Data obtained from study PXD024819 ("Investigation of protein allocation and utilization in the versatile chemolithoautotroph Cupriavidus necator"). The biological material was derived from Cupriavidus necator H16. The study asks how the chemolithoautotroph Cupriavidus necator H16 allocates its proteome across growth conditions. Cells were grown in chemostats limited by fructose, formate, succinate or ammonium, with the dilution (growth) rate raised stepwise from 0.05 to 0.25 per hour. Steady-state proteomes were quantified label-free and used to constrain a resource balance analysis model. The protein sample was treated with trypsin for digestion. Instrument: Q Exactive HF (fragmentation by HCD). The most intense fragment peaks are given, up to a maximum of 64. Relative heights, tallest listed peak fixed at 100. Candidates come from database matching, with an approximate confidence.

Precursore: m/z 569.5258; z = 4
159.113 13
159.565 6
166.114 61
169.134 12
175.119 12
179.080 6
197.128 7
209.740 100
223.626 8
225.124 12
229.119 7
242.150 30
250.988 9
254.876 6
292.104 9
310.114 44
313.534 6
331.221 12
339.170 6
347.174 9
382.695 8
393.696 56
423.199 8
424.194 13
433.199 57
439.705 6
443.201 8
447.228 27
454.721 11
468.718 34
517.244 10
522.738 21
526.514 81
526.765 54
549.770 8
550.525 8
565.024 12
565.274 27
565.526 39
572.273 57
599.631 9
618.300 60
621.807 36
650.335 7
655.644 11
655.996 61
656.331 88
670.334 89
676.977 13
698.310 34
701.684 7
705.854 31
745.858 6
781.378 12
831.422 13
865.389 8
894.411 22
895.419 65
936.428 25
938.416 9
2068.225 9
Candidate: GDHLGRNDAPVVEEPQDDRR, 0.99
PTMs: none
Molecular formula: C92H147N33O35
Mass error: +0.2 ppm
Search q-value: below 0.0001
Taxon: Cupriavidus necator
Neutral mass: 2274.074 Da
Residues whose order the peaks leave open: G1-D2, G5-D8, P15-D17
What each peak is: 175.12 = y1 | 331.22 = y2 | 166.11 = y2++ | 223.63 = y3++ | 393.70 = y6++ | 522.74 = y8++ | 572.27 = y9++ | 621.81 = y10++ | 670.33 = y11++ | 447.23 = y11+++ | 705.85 = y12++ | 618.30 = y16+++ | 656.00 = y17+++ | 701.68 = y18+++ | 526.51 = y18++++ | 310.11 = b3 | 423.20 = b4 | 865.39 = b8 | 433.20 = b8++ | 936.43 = b9 | 468.72 = b9++ | 517.24 = b10++ | 292.10 = b3-H2O | 424.19 = b8-H2O++ | 565.02 = prec-H2O++++ | 565.27 = prec-NH3++++ | 169.13 = internal PV-CO | 197.13 = internal PV | 229.12 = internal VE | 443.20 = internal GRND | 526.77 = y18++++ isotope | 565.53 = prec-NH3++++ isotope | 656.33 = y17+++ isotope